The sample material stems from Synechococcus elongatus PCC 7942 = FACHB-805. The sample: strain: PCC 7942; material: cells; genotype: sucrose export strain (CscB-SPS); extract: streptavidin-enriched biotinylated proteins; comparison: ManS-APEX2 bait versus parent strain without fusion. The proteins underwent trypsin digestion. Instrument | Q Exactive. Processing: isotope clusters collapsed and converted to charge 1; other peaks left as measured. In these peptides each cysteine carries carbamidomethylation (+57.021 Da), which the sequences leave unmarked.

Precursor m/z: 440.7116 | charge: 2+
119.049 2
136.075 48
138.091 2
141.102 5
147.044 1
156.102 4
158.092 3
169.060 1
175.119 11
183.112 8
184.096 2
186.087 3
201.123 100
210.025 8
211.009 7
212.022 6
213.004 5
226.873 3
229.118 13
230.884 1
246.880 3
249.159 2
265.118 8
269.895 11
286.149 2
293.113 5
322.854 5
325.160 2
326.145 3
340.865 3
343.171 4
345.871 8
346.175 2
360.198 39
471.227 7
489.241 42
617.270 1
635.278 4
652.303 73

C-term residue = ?
R = arginine.

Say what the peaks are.
y1 at 175.12, y3 at 360.20, y4 at 489.24, y5 at 652.30, b2 at 229.12, y1-NH3 at 158.09, y2-NH3 at 286.15, y3-NH3 at 343.17, y4-H2O at 471.23, y5-NH3 at 635.28, a2 at 201.12, internal GQ at 186.09, internal YE-CO at 265.12, internal YE at 293.11, imm Y at 136.08

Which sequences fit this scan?
- DLYEGQR [0.95]

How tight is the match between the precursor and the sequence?
Compared with the calculated m/z (440.7116), the error amounts to 0.0 ppm.